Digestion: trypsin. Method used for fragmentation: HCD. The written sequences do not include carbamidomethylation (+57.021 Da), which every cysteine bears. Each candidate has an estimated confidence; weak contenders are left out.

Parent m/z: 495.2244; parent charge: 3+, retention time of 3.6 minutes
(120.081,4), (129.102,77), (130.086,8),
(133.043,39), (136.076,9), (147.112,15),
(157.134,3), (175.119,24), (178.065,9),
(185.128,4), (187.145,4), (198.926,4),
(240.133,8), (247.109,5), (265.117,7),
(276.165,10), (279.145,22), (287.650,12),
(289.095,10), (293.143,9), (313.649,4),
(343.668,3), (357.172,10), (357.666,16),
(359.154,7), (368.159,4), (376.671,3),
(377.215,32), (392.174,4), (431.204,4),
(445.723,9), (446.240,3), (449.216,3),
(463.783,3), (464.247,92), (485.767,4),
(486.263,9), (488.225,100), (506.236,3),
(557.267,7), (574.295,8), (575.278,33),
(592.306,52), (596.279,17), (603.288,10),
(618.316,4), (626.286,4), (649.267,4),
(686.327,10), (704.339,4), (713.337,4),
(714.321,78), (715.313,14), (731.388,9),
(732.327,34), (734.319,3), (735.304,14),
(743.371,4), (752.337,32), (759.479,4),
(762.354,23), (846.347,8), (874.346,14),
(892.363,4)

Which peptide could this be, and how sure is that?
EYRGPECQSTTR (0.99)

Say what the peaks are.
133.043 imm(C(cam))
136.076 imm(Y)
175.119 y1
265.117 a2
276.165 y2
287.650 y5-H2O++
289.095 CQ internal
293.143 b5-H2O++
357.666 b6-H2O++
368.159 y6-NH3++
376.671 y6++
377.215 y3
431.204 b3-H2O
446.240 y4-H2O
449.216 b3
464.247 y4
488.225 b4-H2O
506.236 b4
574.295 y5-H2O
575.278 y5-NH3
592.306 y5
596.279 y10++
603.288 b5
704.339 a6
714.321 b6-H2O
732.327 b6
734.319 y6-H2O
735.304 y6-NH3
752.337 y6
874.346 b7-H2O
892.363 b7